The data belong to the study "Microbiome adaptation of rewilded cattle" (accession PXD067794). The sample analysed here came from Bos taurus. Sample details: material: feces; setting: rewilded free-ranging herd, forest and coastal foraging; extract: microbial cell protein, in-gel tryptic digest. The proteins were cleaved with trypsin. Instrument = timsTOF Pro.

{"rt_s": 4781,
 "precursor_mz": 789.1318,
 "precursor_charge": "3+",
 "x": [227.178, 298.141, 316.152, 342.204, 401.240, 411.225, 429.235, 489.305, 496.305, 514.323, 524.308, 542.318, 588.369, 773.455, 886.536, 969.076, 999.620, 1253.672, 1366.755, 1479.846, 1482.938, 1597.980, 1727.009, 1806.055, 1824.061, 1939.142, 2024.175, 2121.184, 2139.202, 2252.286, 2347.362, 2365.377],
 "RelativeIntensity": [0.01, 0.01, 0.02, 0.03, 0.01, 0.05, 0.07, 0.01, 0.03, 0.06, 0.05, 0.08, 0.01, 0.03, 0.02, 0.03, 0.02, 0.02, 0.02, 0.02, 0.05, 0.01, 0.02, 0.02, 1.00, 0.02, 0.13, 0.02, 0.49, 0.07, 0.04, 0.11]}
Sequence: LLDSLPEDTRLILLNAVALSAK
Chance of being right: 99%
Next best: none found
PTMs: none
Formula: C106H185N27O33
Calculated monoisotopic mass: 2364.3628 Da
Share of listed intensity explained: 97%
Cleavages seen: 14 of 21
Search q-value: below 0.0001
Residues whose order the peaks leave open: T9-L11, N15-A16, A18-K22
Peak annotations: 1824.061 (y17); 2139.202 (y20); 2024.175 (y19); 2365.377 (prec); 542.318 (b5); 429.235 (b4); 2252.286 (y21); 514.323 (a5); 1482.938 (y14); 411.225 (b4-18); 524.308 (b5-18); 342.204 (b3); 773.455 (y8); 969.076 (y18^2+); 2121.184 (y20-18); 886.536 (y9); 1366.755 (b12); 999.620 (y10); 1253.672 (b11); 1806.055 (y17-18); 1727.009 (y16); 316.152 (internal LDS); 1479.846 (b13); 401.240 (y4-17); 227.178 (b2); 588.369 (y6); 298.141 (internal LDS-18); 489.305 (y5); 1597.980 (y15)